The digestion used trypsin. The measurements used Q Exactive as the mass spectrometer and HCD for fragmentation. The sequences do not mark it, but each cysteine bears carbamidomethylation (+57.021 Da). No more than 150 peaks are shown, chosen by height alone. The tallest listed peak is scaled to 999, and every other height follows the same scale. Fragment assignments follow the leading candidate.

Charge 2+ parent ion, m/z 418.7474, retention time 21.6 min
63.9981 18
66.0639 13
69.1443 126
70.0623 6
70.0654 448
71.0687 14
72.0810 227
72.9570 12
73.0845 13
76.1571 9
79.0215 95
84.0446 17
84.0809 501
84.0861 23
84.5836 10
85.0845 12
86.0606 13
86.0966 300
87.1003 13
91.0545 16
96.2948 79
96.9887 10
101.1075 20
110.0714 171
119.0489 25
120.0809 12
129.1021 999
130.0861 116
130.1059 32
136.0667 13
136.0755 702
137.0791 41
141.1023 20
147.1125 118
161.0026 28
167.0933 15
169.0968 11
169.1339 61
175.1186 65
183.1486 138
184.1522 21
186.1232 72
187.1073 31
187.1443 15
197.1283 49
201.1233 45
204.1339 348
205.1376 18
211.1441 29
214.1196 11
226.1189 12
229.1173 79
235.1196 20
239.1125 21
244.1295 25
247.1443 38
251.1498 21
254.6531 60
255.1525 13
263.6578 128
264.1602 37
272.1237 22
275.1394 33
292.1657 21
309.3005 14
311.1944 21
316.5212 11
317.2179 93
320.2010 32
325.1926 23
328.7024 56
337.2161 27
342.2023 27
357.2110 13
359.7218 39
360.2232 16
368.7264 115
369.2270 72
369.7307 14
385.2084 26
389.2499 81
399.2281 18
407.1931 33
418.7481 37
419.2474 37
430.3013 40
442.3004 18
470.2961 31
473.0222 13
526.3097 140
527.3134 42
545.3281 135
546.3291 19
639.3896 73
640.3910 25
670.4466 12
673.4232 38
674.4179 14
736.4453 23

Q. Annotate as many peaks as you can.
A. y1 = 147.1125; y2 = 204.1339; y3 = 317.2179; y4 = 430.3013; y5 = 545.3281; y6 = 673.4232; y6++ = 337.2161; b2 = 292.1657; b3 = 407.1931; y1-H2O = 129.1021; y1-NH3 = 130.0861; y2-H2O = 186.1232; y2-NH3 = 187.1073; y6-NH3++ = 328.7024; b2-NH3 = 275.1394; parent++ = 418.7481; DLI internal = 342.2023; KDL internal = 357.2110; KDLI internal = 470.2961; K-NH3 immonium = 84.0809; L/I immonium = 86.0966; K immonium = 101.1075; Y immonium = 136.0755; K-NH3 immonium isotope = 85.0845; L/I immonium isotope = 87.1003; y1-H2O isotope = 130.1059; Y immonium isotope = 137.0791; y2 isotope = 205.1376; parent++ isotope = 419.2474; y5 isotope = 546.3291

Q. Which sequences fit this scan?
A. YKDLIGK (strong, 85%) or YKDILGK (very weak, 15%)
These differ only by I and L, which have the same mass.
Probably co-isolated: VPLHTLR (2+), giving y1 = 175.1186; b2 = 197.1283; y3 = 389.2499; y4 = 526.3097; y5 = 639.3896; y6 = 736.4453